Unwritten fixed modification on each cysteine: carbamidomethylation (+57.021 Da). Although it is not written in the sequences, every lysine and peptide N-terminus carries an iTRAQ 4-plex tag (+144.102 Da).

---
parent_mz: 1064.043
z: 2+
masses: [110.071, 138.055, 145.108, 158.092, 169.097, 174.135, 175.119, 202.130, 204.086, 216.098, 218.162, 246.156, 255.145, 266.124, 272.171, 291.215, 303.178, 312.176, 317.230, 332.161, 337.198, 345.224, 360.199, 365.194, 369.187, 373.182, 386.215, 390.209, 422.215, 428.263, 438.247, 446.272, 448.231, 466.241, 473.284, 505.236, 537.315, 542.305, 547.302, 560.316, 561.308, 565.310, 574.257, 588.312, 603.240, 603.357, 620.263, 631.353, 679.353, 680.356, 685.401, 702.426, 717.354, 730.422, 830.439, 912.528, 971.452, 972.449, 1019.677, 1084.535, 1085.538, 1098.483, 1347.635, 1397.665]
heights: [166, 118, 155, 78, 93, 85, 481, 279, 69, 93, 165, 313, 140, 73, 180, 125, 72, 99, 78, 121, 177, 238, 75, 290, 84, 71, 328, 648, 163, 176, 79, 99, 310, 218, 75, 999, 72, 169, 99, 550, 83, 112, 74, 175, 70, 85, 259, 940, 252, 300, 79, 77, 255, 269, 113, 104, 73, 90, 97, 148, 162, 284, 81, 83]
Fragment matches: 175.119 y1+ | 303.178 y2+ | 390.209 y3+ | 505.236 y4+ | 620.263 y5+ | 1098.483 y9+ | 1397.665 y12+ | 246.156 b1+ | 345.224 b2+ | 446.272 b3+ | 560.316 b4+ | 631.353 b5+ | 730.422 b6+ | 158.092 y1-NH3+ | 373.182 y3-NH3+ | 603.240 y5-NH3+ | 428.263 b3-H2O+ | 542.305 b4-H2O+ | 912.528 b8-H2O+ | 218.162 a1+ | 317.230 a2+ | 603.357 a5+ | 702.426 a6+ | 169.097 internal-PA | 216.098 internal-TN | 332.161 internal-PAY | 145.108 whole tag
Proposed sequence: TVTNAVVTVPAYFN[Deamidated]DSQR
Certainty: 0.99
PTMs: deamidation on N14
Calculated mass: 2126.0766 Da
Bond coverage: 12 of 17
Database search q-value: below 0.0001
Source protein: Heat shock cognate 71 kDa protein (Hspa8, P63017)
Taxon: Mus musculus
Neutral mass: 2126.071 Da

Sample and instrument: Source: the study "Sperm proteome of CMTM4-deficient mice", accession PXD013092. Source species: Mus musculus. Conditions of this sample: material: sperm; itraq mix: Cmtm4 knockout and wild type. Proteins were subjected to digestion with trypsin. Instrument: Q Exactive.